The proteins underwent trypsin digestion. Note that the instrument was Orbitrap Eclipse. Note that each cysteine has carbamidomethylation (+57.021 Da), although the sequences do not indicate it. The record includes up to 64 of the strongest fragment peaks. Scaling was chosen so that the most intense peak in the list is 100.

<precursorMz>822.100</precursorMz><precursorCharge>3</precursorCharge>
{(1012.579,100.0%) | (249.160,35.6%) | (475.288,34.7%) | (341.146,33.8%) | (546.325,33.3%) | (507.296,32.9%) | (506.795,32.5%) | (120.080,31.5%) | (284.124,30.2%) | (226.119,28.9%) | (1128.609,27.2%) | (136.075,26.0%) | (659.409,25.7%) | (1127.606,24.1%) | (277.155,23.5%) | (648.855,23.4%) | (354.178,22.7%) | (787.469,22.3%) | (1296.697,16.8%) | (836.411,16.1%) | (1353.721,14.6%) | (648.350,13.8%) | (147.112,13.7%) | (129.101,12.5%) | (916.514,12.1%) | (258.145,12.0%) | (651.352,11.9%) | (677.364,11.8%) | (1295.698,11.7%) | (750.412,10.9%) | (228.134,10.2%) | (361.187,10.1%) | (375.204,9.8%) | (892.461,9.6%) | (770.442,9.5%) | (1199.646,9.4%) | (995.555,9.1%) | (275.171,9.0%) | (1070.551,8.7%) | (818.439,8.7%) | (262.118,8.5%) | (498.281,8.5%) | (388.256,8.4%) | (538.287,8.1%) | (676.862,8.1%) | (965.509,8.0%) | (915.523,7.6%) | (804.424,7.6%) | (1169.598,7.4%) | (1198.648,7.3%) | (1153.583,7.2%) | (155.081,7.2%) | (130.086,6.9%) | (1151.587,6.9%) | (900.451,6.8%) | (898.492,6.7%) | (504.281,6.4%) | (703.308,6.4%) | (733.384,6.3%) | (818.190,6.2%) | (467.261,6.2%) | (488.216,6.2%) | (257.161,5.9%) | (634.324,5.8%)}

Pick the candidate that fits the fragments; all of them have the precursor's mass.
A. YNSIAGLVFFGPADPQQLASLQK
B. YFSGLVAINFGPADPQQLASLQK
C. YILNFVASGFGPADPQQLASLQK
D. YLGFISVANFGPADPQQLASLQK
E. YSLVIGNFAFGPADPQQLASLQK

C

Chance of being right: 0.99
Peak identities: immonium F = 120.08; y1-H2O = 129.10; y1-NH3 = 130.09; immonium Y = 136.08; y1 = 147.11; internal GP = 155.08; internal PQ = 226.12; internal LN = 228.13; a2 = 249.16; y2-H2O = 257.16; y2-NH3 = 258.15; internal NF = 262.12; y2 = 275.17; b2 = 277.16; internal PAD = 284.12; internal DPQ = 341.15; internal PQQ = 354.18; internal NFV = 361.19; internal LNF = 375.20; y3 = 388.26; internal PQQL = 467.26; y4 = 475.29; y9-NH3^2 = 498.28; b4 = 504.28; y9^2 = 506.80; y9^2 M+1 = 507.30; y5 = 546.33; b5-NH3 = 634.32; y12^2 = 648.35; b5 = 651.35; y6 = 659.41; y13^2 = 676.86; y13^2 M+1 = 677.36; b6 = 750.41; y7-NH3 = 770.44; y7 = 787.47; b7-NH3 = 804.42; y8-NH3 = 898.49; y8 = 915.52; b9 = 965.51; y9-NH3 = 995.56; y9 = 1012.58; y10 = 1127.61; y10 M+1 = 1128.61; b11-H2O = 1151.59; b11 = 1169.60; y11 = 1198.65; y11 M+1 = 1199.65; y12 = 1295.70; y12 M+1 = 1296.70